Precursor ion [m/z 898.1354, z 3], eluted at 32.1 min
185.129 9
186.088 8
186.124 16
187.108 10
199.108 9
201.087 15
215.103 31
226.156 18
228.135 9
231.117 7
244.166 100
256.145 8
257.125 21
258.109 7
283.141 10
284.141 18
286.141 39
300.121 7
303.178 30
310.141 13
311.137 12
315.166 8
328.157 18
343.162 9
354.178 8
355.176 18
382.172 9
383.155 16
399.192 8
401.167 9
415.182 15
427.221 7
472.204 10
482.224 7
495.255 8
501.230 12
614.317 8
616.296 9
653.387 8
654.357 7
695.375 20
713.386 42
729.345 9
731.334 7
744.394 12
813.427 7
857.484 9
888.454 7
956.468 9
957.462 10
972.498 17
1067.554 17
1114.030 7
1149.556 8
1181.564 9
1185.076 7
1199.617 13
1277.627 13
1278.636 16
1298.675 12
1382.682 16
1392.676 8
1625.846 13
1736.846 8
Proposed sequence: [+27.9949]-SVAEGKLPWAPTEVNIDIKEQDPK
Confidence in the match: 0.90
Elemental formula: C120H190N30O40 | Mass error: +3.3 ppm | Explained intensity: 59% | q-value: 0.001 | Source protein: Putative Nitrite oxidoreductase, cytochrome c containing membrane subunit (NITMOv2_3640, A0A0K2GHE3) | Protein positions: 378-401 | Measured neutral mass: 2691.384 Da | Stretches of unproven order: S1-V2, K6-L7, P8-A10, P11-V14, N15-I16, E20-D22, P23-K24
Interpreted peaks:
186.12 → internal-GK
187.11 → a2
199.11 → internal-PT
201.09 → internal-AE
215.10 → b2
226.16 → y2-H2O
228.14 → internal-NI
244.17 → y2
256.15 → internal-PW-CO
258.11 → internal-EQ
284.14 → internal-PW
286.14 → b3
315.17 → internal-EGK
343.16 → internal-EVN
355.18 → internal-PWA
399.19 → internal-APTE
415.18 → b4
427.22 → internal-PTEV
472.20 → b5
501.23 → internal-KEQD
616.30 → y5
695.38 → b7-H2O
713.39 → b7
744.39 → y6
813.43 → y14²⁺
857.48 → y7
972.50 → y8
1067.55 → b10
1199.62 → y10
1625.85 → y14

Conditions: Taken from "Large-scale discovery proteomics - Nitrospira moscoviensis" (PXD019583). Sample origin: Nitrospira moscoviensis. Recorded for this sample: strain: M-1; genome: NZ_CP011801.1; material: cells; medium: NOB mineral salts medium with nitrite; setting: membrane bioreactor, steady state; extract: membrane protein fraction (DDM solubilised). The proteins were cleaved with trypsin. Measured on Q Exactive.